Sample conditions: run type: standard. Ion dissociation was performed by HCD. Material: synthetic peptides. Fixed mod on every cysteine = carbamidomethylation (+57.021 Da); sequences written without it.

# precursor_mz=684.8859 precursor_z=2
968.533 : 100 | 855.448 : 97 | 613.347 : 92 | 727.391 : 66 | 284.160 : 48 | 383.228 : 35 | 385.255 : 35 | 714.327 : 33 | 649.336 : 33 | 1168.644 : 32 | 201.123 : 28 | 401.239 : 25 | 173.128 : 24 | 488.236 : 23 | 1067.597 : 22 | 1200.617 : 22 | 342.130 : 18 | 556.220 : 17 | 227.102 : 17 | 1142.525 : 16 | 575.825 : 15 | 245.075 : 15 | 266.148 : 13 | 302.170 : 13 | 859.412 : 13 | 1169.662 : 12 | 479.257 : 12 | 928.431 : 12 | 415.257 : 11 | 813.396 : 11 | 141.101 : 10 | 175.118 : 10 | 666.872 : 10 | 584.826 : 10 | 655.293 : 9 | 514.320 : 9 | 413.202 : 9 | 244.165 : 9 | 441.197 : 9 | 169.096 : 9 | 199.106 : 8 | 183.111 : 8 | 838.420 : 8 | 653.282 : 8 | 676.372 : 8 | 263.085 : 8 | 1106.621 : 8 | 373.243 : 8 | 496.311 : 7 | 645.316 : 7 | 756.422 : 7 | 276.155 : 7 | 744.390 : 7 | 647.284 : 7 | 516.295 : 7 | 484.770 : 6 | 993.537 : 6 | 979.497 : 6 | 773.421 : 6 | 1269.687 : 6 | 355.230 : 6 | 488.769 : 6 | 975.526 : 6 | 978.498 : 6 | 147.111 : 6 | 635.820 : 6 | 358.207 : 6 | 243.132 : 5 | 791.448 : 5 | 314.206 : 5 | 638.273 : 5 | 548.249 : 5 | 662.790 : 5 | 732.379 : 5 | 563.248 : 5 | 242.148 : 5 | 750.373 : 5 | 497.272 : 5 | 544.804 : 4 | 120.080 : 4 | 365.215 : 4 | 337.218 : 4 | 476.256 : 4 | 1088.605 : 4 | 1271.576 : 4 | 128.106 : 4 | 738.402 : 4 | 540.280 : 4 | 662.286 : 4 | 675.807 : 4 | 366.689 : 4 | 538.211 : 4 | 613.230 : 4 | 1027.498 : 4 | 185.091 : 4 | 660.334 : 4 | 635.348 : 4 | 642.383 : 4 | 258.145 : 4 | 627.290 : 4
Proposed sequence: VTTVIQNPMPIR (confidence 99%)
Modified residues: none
Formula: C60H105N17O17S
Bonds covered: 10 of 11
Labelled peaks: 175.118 y1, 385.255 y3, 516.295 y4, 613.347 y5, 727.391 y6, 855.448 y7, 968.533 y8, 484.770 y8^2, 1067.597 y9, 1168.644 y10, 584.826 y10^2, 1269.687 y11, 635.348 y11^2, 201.123 b2, 302.170 b3, 401.239 b4, 514.320 b5, 642.383 b6, 756.422 b7, 838.420 y7-NH3, 476.256 y8-NH3^2, 575.825 y10-H2O^2, 183.111 b2-H2O, 284.160 b3-H2O, 383.228 b4-H2O, 496.311 b5-H2O, 173.128 a2, 373.243 a4, 676.372 parent-NH3^2, 242.148 int IQ, 314.206 int TVI, 415.257 int TTVI